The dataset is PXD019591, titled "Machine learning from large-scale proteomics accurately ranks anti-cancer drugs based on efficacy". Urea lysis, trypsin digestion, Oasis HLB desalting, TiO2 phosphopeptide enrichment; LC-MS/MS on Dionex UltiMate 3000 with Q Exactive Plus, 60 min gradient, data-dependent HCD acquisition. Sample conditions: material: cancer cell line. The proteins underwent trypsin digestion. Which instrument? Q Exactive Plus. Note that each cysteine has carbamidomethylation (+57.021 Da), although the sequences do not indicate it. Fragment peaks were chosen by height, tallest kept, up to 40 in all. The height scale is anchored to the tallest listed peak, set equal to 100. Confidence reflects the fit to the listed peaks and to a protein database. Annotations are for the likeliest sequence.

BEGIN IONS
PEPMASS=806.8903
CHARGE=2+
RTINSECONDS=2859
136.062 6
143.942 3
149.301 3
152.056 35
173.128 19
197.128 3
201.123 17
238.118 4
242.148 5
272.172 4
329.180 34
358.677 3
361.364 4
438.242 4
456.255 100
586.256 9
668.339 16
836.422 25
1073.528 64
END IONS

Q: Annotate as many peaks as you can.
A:
272.17 → y2 +PR
456.26 → y4 +PS
668.34 → y6 +PD
836.42 → y8 +PA
586.26 → y11^2 +PAS[Phospho]
201.12 → b2 +SL
329.18 → b3 +Q
438.24 → y4-H2O
1073.53 → y11-H3PO4
173.13 → a2
242.15 → internal LQ

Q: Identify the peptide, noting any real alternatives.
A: SLQLPAS[Phospho]PAPDPSPR
Estimated probability: 99%

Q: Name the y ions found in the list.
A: y2, y4, y6, y8 and y11.

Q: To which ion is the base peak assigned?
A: Ion y4 is the peak at m/z 456.255: the last 4 residues (PSPR), charge 1+.